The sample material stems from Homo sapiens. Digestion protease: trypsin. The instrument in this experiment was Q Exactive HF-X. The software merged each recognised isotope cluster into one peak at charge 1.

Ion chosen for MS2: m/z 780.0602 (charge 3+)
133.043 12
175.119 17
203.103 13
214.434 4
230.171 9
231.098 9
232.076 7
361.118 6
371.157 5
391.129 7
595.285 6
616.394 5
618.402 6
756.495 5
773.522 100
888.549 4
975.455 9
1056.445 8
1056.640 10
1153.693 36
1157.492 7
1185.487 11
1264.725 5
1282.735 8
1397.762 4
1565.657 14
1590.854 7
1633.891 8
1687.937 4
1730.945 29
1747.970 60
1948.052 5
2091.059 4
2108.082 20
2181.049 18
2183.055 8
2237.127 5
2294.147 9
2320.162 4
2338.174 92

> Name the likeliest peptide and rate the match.
TEC[+57.0215]AEPPRDEPPADGALK[+229.1629]R
Estimated confidence: 0.99

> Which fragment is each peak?
C(cam) immonium at 133.043, y1 at 175.119, a2 at 203.103, cleaved tag at 230.171, b2 at 231.098, int C[+57.0215]A at 232.076, int EC[+57.0215]A at 361.118, b3 at 391.129, int PPRDE at 595.285, y5-NH3 at 756.495, y5 at 773.522, y6 at 888.549, b9 at 1056.445, y8 at 1056.640, y9 at 1153.693, a10 at 1157.492, b10 at 1185.487, y10-H2O at 1264.725, y10 at 1282.735, y11 at 1397.762, b14 at 1565.657, y13-NH3 at 1633.891, y14-NH3 at 1730.945, y14 at 1747.970, y16 at 1948.052, y17-NH3 at 2091.059, y17 at 2108.082, y18 at 2237.127, prec at 2338.174

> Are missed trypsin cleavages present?
No cut occurred after R8 and K18, so the count is 2.

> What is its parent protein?
Serine/threonine-protein phosphatase 5 (PPP5C, P53041), residues 9 to 27.

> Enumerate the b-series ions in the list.
b2, b3, b9, b10 and b14.